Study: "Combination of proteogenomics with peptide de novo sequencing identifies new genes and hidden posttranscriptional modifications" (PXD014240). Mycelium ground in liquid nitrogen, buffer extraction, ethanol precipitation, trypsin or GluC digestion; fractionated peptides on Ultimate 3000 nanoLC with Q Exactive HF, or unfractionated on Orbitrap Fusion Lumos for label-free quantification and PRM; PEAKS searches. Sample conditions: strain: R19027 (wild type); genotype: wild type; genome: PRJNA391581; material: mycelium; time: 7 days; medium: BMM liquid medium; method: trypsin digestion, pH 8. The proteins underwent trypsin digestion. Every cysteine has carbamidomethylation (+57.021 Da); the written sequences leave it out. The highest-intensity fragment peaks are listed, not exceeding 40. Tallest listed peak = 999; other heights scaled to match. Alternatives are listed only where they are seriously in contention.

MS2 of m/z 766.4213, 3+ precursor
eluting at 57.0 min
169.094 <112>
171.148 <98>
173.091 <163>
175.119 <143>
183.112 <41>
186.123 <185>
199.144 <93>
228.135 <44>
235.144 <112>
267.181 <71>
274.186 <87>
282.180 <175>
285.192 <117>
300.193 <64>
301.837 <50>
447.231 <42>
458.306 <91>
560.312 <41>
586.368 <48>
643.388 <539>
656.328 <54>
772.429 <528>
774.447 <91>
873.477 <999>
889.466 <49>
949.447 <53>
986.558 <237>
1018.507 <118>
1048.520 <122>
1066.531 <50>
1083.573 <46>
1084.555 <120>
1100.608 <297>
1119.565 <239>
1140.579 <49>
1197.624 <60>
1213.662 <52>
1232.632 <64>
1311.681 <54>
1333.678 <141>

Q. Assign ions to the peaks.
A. 175.119 -> y1+ +R, 274.186 -> y2+ +V, 458.306 -> y4+ +AI, 586.368 -> y5+ +Q, 643.388 -> y6+ +G, 772.429 -> y7+ +E, 873.477 -> y8+ +T, 986.558 -> y9+ +L, 1100.608 -> y10+ +N, 186.123 -> b2+ +GK, 285.192 -> b3+ +V, 1084.555 -> b12+, 1197.624 -> b13+ +L, 1311.681 -> b14+ +N, 1083.573 -> y10-NH3+, 169.094 -> b2-NH3+, 267.181 -> b3-H2O+, 183.112 -> b4-NH3++, 1066.531 -> b12-H2O+, 173.091 -> int(TA), 228.135 -> int(LN), 282.180 -> int(PAL)

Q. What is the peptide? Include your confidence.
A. GKVPALSTADGSLNLTEGQAIVR (99%)

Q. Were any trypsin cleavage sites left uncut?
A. 1 (after K2).

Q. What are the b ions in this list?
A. b2, b3, b12, b13 and b14.

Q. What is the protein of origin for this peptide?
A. Glutathione S-transferase (SMACR_07466, A0A8S8ZD03), residues 56 to 78.